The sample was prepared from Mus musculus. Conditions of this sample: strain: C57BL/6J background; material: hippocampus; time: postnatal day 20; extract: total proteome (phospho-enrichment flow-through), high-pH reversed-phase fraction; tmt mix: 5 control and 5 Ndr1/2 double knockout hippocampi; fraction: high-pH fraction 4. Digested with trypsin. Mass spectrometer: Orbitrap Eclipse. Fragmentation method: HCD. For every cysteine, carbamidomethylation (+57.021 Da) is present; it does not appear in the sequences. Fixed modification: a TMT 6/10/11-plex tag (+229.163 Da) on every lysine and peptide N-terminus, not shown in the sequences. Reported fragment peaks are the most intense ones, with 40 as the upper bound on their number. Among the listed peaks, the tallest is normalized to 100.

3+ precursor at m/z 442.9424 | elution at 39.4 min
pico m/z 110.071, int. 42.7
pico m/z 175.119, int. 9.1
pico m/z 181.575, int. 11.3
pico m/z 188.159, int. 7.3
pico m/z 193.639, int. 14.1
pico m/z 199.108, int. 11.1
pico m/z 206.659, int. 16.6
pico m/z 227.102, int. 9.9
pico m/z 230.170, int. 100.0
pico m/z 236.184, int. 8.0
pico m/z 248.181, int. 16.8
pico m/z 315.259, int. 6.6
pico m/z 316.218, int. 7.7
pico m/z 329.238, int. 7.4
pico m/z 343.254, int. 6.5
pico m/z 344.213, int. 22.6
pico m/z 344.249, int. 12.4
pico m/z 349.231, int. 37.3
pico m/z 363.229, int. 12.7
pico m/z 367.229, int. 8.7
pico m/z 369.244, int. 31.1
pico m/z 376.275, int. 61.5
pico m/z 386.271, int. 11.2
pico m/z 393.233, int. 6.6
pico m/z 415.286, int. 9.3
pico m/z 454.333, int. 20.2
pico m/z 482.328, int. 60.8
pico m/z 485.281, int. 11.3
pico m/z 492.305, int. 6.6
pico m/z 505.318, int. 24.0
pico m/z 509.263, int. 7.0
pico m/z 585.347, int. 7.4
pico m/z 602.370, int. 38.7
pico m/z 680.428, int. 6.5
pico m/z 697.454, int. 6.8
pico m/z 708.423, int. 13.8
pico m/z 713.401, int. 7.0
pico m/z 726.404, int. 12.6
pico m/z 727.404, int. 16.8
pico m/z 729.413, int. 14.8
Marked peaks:
- 376.275: y1
- 505.318: y2
- 602.370: y3
- 386.271: b1
- 193.639: b1++
- 363.229: b4++
- 585.347: y3-NH3
- 713.401: y4-H2O
- 482.328: b2-NH3
- 708.423: b4-NH3
- 230.170: intact tag
Likeliest peptide: RIPEPEK
Conf.: almost certain, 99%
Molecular formula: C54[13C]8H105N13[15N]2O16 | Monoisotopic mass: 1325.8073 Da | Precursor error: -1.4 ppm | Explained intensity: 47% | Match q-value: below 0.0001 | Protein: Formin-like protein 1 (Fmnl1, Q9JL26) | Species: Mus musculus | Stretches of unproven order: I2-E4